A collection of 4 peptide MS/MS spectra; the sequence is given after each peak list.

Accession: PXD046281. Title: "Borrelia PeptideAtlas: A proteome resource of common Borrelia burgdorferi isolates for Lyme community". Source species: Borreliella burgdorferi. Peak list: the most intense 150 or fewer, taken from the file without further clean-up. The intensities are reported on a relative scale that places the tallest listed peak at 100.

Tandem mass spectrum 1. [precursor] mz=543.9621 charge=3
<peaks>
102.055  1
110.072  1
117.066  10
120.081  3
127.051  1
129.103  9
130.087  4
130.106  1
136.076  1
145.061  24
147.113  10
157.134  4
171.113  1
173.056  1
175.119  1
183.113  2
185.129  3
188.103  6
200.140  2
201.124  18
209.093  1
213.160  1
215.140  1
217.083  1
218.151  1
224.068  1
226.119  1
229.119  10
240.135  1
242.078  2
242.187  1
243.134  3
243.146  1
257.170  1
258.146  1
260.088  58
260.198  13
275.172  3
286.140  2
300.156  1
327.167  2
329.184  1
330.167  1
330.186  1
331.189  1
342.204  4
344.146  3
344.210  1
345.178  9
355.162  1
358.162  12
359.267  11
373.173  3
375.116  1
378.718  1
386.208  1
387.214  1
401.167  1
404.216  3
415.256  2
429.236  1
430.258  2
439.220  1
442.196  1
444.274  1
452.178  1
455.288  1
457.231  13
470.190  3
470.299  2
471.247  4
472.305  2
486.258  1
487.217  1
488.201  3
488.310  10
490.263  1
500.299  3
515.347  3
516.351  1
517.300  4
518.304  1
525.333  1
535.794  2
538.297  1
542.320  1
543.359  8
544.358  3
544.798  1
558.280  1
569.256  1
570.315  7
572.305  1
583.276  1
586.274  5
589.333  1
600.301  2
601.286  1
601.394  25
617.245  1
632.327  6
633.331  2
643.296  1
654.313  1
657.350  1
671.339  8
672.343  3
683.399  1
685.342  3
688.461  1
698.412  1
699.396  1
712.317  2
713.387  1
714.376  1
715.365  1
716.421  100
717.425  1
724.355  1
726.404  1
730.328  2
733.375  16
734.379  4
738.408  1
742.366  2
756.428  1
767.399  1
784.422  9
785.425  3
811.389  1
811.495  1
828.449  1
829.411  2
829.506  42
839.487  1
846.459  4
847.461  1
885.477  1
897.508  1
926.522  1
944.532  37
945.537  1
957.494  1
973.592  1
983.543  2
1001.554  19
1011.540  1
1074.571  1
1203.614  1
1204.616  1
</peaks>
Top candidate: GSKSDVEPIN[Deamidated]ILDLK via the M+1 peak (prob. 0.98)
Backbone bonds with an ion: 7 of 14; Measured neutral mass: 1628.864 Da (M+1 peak); Order not fixed by the main ion series: G1-S2, K3-P8, L12-D13
Ion assignments: 716.421 y6 | 829.506 y7 | 601.394 y5 | 145.061 b2 | 201.124 int. VE-CO | 733.375 b14-NH3²⁺ | 457.231 b9²⁺ | 260.198 y2 | 147.113 y1 | 117.066 a2 | 488.310 y4 | 229.119 int. VE | 129.103 y1-H2O | 130.087 y1-NH3 | 342.204 int. IN[Deamidated]I | 685.342 b13²⁺ | 344.146 int. DVE | 470.299 y4-H2O | 415.256 y7²⁺ | 717.425 y6+i | 242.187 y2-H2O | 698.412 y6-H2O | 699.396 y6-NH3 | 102.055 immonium E | 811.495 y7-H2O | 127.051 b2-H2O | 455.288 int. IN[Deamidated]IL | 130.106 y1-H2O+i

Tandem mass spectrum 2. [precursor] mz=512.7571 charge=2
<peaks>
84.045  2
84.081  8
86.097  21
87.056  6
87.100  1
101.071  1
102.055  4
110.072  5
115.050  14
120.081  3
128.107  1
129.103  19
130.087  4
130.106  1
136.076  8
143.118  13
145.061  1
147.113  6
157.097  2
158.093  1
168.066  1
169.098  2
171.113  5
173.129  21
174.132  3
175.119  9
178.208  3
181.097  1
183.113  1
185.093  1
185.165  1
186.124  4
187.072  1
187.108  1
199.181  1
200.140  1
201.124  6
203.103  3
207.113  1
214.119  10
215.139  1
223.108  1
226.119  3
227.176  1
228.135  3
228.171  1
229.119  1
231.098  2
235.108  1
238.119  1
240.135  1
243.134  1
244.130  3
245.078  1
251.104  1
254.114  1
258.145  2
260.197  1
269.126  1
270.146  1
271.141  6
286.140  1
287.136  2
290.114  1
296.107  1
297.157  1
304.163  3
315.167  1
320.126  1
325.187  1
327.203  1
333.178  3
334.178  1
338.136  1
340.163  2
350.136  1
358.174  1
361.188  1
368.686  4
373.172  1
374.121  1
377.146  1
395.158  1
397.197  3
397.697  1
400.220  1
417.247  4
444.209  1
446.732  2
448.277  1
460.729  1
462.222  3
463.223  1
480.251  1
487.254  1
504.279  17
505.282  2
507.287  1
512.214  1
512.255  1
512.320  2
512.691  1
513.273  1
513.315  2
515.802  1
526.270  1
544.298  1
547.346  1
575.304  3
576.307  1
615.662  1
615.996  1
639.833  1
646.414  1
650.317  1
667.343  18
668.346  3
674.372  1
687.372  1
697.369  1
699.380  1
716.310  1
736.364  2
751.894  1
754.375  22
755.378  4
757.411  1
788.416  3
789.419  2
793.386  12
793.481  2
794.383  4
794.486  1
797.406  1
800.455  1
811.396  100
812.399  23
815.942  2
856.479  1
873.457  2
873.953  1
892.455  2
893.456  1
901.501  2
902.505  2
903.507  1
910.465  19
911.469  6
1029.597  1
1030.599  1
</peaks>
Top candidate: [Acetyl]-AVGSYSIER via the M+1 peak (prob. 0.90)
Backbone bonds with an ion: 8 of 8; Measured neutral mass: 1023.500 Da (M+1 peak); Order not fixed by the main ion series: none
Ion assignments: 811.396 y7 | 812.399 y7+i | 754.375 y6 | 173.129 int. SI-CO | 86.097 immonium L/I | 910.465 y8 | 129.103 int. VG-CO | 667.343 y5 | 504.279 y4 | 793.386 y7-H2O | 175.119 y1 | 136.076 immonium Y | 201.124 int. SI | 911.469 y8+i | 755.378 y6+i | 417.247 y3 | 794.383 y7-H2O+i | 102.055 immonium E | 368.686 y6-H2O²⁺ | 668.346 y5+i | 174.132 int. SI-CO+i | 397.197 y7-H2O²⁺ | 304.163 y2 | 244.130 y4-NH3²⁺ | 505.282 y4+i | 157.097 int. VG | 446.732 y8-H2O²⁺ | 84.045 immonium E-H2O | 892.455 y8-H2O | 736.364 y6-H2O | 287.136 y2-NH3 | 130.106 int. VG-CO+i | 87.100 immonium L/I+i | 223.108 int. SY-CO | 270.146 b3 | 395.158 int. GSYS | 251.104 int. SY | 400.220 y3-NH3 | 215.139 int. IE-CO | 243.134 int. IE | 893.456 y8-H2O+i | 397.697 y7-H2O²⁺+i | 183.113 int. SI-H2O | 512.255 prec²⁺ | 158.093 y1-NH3 | 145.061 int. GS | 338.136 int. SYS | 487.254 y4-NH3 | 650.317 y5-NH3 | 320.126 int. SYS-H2O

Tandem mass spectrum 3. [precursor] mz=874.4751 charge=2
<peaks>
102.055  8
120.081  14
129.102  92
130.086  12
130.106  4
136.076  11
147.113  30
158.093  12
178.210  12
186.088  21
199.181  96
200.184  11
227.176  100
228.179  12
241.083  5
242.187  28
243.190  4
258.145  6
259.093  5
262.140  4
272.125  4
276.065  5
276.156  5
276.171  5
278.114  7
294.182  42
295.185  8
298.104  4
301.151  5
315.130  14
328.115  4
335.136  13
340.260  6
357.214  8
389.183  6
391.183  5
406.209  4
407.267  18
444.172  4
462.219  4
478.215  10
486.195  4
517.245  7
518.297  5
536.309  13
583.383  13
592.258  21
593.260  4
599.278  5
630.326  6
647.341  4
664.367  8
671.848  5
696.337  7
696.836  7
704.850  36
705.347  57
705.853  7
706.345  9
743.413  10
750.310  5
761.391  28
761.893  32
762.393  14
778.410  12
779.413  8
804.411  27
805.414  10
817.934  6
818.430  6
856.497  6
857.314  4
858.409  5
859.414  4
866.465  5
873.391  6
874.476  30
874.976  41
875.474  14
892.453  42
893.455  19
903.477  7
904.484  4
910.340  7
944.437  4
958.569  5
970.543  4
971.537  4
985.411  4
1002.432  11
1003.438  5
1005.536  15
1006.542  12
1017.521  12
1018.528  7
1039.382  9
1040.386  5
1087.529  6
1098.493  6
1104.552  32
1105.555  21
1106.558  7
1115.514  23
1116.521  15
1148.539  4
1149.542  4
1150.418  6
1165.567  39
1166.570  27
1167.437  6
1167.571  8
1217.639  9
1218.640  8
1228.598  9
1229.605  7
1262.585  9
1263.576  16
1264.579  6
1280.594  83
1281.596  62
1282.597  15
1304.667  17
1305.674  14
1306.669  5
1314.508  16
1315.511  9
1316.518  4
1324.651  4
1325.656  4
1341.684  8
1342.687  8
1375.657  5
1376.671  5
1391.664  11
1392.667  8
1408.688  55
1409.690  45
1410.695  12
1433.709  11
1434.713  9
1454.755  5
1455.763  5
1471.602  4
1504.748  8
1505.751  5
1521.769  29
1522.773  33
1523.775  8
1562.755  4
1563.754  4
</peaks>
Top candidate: IIIKDC[Carbamidomethyl]INNQELFK (prob. 0.99)
Backbone bonds with an ion: 13 of 13; Measured neutral mass: 1746.936 Da; Order not fixed by the main ion series: none
Ion assignments: 227.176 b2 | 199.181 a2 | 129.102 y1-H2O | 1280.594 y10 | 1281.596 y10+i | 705.347 y11²⁺+i | 1408.688 y11 | 1409.690 y11+i | 294.182 y2 | 892.453 y7 | 874.976 prec²⁺+i | 1165.567 y9 | 704.850 y11²⁺ | 1522.773 y12+i | 761.893 y12²⁺+i | 874.476 prec²⁺ | 147.113 y1 | 1521.769 y12 | 242.187 int. IK | 761.391 y12²⁺ | 1166.570 y9+i | 893.455 y7+i | 407.267 y3 | 1263.576 y10-NH3 | 1282.597 y10+2i | 1005.536 y8 | 120.081 immonium F | 875.474 prec²⁺+2i | 762.393 y12²⁺+2i | 583.383 b5 | 536.309 y4 | 228.179 b2+i | 778.410 y6 | 1410.695 y11+2i | 1006.542 y8+i | 130.086 y1-NH3 | 200.184 a2+i | 1391.664 y11-NH3 | 743.413 b6 | 1262.585 y10-H2O | 706.345 y11²⁺+3i | 664.367 y5 | 1504.748 y12-NH3 | 1341.684 b11 | 1167.571 y9+2i | 1342.687 b11+i | 295.185 y2+i | 779.413 y6+i | 1392.667 y11-NH3+i | 1523.775 y12+2i | 102.055 immonium E | 357.214 int. IKD | 696.337 y11-NH3²⁺ | 517.245 int. IKDC[Carbamidomethyl] | 705.853 y11²⁺+2i | 696.836 y11-NH3²⁺+i | 340.260 b3 | 817.934 y13²⁺ | 1264.579 y10-NH3+i | 818.430 y13²⁺+i | 856.497 b7 | 276.065 int. DC[Carbamidomethyl] | 1505.751 y12-NH3+i | 518.297 y4-H2O | 276.171 y2-H2O | 970.543 b8 | 486.195 int. NNQE | 1324.651 b11-NH3 | 1148.539 y9-NH3 | 647.341 y5-NH3 | 971.537 b8+i | 1149.542 y9-NH3+i | 130.106 y1-H2O+i | 243.190 int. IK+i | 1325.656 b11-NH3+i

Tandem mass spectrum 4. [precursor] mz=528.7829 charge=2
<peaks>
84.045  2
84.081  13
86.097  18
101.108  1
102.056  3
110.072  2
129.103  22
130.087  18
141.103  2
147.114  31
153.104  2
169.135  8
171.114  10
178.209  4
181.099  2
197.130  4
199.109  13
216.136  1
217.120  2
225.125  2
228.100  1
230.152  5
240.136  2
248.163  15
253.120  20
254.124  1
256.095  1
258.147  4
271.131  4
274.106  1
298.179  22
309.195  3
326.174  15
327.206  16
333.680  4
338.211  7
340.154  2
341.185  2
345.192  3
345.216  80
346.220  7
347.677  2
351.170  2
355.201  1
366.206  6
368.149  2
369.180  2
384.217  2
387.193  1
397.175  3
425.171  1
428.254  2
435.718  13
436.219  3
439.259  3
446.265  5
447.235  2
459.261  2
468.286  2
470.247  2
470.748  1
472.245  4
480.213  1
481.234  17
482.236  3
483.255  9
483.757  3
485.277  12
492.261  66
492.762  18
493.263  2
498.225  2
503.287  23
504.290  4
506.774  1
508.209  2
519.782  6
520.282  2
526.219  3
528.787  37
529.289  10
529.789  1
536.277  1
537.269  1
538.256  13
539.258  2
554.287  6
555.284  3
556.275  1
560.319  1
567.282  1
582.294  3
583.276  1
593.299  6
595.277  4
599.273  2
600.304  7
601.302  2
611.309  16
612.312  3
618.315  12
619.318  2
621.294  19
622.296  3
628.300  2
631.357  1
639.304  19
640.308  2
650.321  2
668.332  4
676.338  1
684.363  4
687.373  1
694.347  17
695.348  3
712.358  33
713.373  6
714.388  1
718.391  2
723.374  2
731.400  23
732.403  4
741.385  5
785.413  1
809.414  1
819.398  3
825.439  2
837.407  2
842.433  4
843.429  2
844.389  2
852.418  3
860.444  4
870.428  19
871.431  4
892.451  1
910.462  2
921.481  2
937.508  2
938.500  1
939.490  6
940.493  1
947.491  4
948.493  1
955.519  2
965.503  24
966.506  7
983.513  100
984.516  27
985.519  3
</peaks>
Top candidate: [Glu->pyro-Glu]-EITIN[Deamidated]EINK (prob. 0.99)
Backbone bonds with an ion: 5 of 8; Measured neutral mass: 1055.551 Da; Order not fixed by the main ion series: E1-I2, E6-N8
Ion assignments: 528.787 prec²⁺ | 147.114 y1 | 503.287 y4 | 731.400 y6 | 129.103 y1-H2O | 298.179 a3 | 130.087 y1-NH3 | 86.097 immonium L/I | 326.174 b3 | 84.081 immonium K-NH3 | 485.277 y4-H2O | 618.315 y5 | 529.289 prec²⁺+i | 600.304 y5-H2O | 366.206 y6²⁺ | 554.287 b5 | 519.782 prec-H2O²⁺ | 504.290 y4+i | 732.403 y6+i | 197.130 a2 | 439.259 b4 | 555.284 b5+i | 102.056 immonium E | 84.045 a1 | 225.125 b2 | 520.282 prec-H2O²⁺+i | 910.462 b8 | 619.318 y5+i | 601.302 y5-H2O+i | 529.789 prec²⁺+2i | 101.108 immonium K | 892.451 b8-H2O | 536.277 b5-H2O